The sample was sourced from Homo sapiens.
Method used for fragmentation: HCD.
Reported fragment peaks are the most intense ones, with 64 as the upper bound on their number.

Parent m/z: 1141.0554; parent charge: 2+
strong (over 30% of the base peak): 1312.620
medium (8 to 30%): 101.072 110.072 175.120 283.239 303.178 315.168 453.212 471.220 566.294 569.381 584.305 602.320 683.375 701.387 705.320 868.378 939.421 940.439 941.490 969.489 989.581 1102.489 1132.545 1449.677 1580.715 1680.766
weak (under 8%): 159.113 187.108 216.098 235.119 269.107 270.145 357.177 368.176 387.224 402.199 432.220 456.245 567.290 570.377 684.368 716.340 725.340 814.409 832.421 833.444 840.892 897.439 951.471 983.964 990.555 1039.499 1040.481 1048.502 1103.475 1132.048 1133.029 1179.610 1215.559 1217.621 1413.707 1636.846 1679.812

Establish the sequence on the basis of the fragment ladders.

For the precursor at m/z 1141.0554 in charge state 2+, the neutral mass is 2280.096 Da.

y ions in order from the C-terminus, measured from water plus a proton (19.018):
y1 175.120: +156.102 = R
y2 303.178: +128.058 = Q
y3 432.220: +129.042 = E
y ion 705.320: +273.100 = possibly C(+57.02) + L/I, or S + W
y ion 868.378: +163.058 = Y
y ion 939.421: +71.043 = A
y ion 1102.489: +163.068 = Y
y ion 1215.559: +113.070 = L/I
y ion 1312.620: +97.061 = P
y ion 1449.677: +137.057 = H
y ion 1580.715: +131.038 = M
The last y ion falls 700.39 short of MH+, which corresponds to an open gap

b ladder (N-terminus first), start = proton (1.007):
b2 187.108: +186.101 = possibly S + V
b3 315.168: +128.060 = Q
b4 402.199: +87.031 = S
b6 602.320: +200.121 = possibly L/I + S, or T + V
b7 701.387: +99.067 = V
b8 832.421: +131.034 = M
b9 969.489: +137.068 = H
b11 1179.610: +210.121 = possibly L/I + P
b13 1413.707: +234.097 = possibly A + Y, or F + S, or H + P

Putting the steps together: (186.101 Da)QS(200.121 Da)VMHPLYAY(273.100 Da)EQR. This is not a full sequence. Read L as L or I.

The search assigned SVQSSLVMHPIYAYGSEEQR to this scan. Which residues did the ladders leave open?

186.101 = SV (calculated 186.100)
200.121 = SL (calculated 200.116)
273.100 = GSE (calculated 273.096)
Its calculated mass is 2280.084 Da, and the precursor gives 2280.096.

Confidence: near certain
Ions assigned: 1312.620: y11; 969.489: b9; 1449.677: y12; 584.305: b6-H2O; 303.178: y2; 1580.715: y13; 1102.489: y9; 941.490: a9; 705.320: y6; 175.120: y1; 471.220: b5-H2O; 868.378: y7; 315.168: b3; 683.375: b7-H2O; 939.421: y8; 701.387: b7; 1132.545: prec-NH3(2+); 940.439: y16(2+); 110.072: immonium H; 602.320: b6; 101.072: immonium Q; 1679.812: y14; 814.409: b8-H2O; 716.340: y12-H2O(2+); 159.113: a2; 216.098: int QS; 402.199: b4; 684.368: b7-NH3; 725.340: y12(2+); 187.108: b2; 832.421: b8; 1215.559: y10; 432.220: y3; 368.176: int VMH; 951.471: b9-H2O; 387.224: int SSLV; 1179.610: b11; 269.107: int MH; 1132.048: prec-H2O(2+); 983.964: y17(2+); 1039.499: y18-NH3(2+); 1413.707: b13; 235.119: int HP